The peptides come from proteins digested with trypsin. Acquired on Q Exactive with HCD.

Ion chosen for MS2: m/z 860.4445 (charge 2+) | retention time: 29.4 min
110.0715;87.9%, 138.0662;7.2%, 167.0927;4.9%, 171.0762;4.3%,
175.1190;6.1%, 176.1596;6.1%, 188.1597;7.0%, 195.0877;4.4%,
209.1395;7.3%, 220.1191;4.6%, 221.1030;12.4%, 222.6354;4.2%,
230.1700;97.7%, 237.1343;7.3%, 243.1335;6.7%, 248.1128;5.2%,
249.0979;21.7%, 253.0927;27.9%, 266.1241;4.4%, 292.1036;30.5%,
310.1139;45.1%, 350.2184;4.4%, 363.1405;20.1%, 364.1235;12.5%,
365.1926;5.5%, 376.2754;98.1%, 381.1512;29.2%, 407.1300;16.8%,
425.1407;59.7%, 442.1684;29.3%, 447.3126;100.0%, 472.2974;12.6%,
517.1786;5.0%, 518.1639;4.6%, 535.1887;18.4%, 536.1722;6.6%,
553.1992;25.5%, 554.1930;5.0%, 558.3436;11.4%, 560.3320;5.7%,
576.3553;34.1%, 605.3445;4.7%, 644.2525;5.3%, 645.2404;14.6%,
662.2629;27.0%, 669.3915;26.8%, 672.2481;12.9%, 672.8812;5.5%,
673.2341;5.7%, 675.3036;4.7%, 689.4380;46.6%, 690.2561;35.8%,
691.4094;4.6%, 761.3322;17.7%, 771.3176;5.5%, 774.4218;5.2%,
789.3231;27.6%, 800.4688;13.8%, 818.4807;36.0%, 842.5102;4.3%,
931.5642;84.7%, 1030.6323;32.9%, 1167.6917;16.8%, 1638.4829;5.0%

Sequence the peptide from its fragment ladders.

At charge 2+, a precursor m/z of 860.4445 gives a neutral mass of 1718.874 Da.

With water plus a proton (19.018) as the starting point, the y ladder from the C-terminus reads:
y1 376.2754: +357.2576 = K(+229.16)
y2 447.3126: +71.0372 = A
y3 576.3553: +129.0427 = E
y4 689.4380: +113.0827 = L/I
y5 818.4807: +129.0427 = E
y6 931.5642: +113.0835 = L/I
y7 1030.6323: +99.0681 = V
y8 1167.6917: +137.0594 = H
Gap between the last y ion and the whole peptide (MH+): 552.19 = a stretch that the mass alone does not identify

With a proton (1.007) as the starting point, the b ladder from the N-terminus reads:
b? 310.1139: +309.1066 = a stretch that the mass alone does not identify
b? 425.1407: +115.0268 = D
b? 553.1992: +128.0585 = Q
b? 690.2561: +137.0569 = H
b? 789.3231: +99.0670 = V

That gives [309.1066 Da]DQHVLELEAK(tmt); these steps do not settle the rest. Each L may be isoleucine.

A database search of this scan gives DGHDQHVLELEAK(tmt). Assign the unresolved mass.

DGH accounts for the 309.1066 gap (calc. 309.107).
Calculated mass 1718.879 Da; observed 1718.874 Da.

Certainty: 0.99
Fragment annotation:
m/z 447.31: y2
m/z 376.28: y1
m/z 230.17: intact tag
m/z 110.07: immonium H
m/z 931.56: y6
m/z 425.14: b4
m/z 689.44: y4
m/z 310.11: b3
m/z 818.48: y5
m/z 690.26: b6
m/z 576.36: y3
m/z 1030.63: y7
m/z 292.10: b3-H2O
m/z 381.15: internal-HDQ
m/z 253.09: internal-HD
m/z 789.32: b7
m/z 662.26: a6
m/z 553.20: b5
m/z 535.19: b5-H2O
m/z 761.33: a7
m/z 407.13: b4-H2O
m/z 1167.69: y8
m/z 800.47: y5-H2O
m/z 672.25: b6-H2O
m/z 558.34: y3-H2O
m/z 209.14: internal-HV-CO
m/z 237.13: internal-HV
m/z 243.13: internal-LE
m/z 536.17: b5-NH3
m/z 673.23: b6-NH3
m/z 365.19: internal-QHV
m/z 771.32: b7-H2O
m/z 774.42: y11²⁺
m/z 167.09: internal-GH-CO
m/z 350.22: internal-HVL
m/z 266.12: internal-QH
m/z 195.09: internal-GH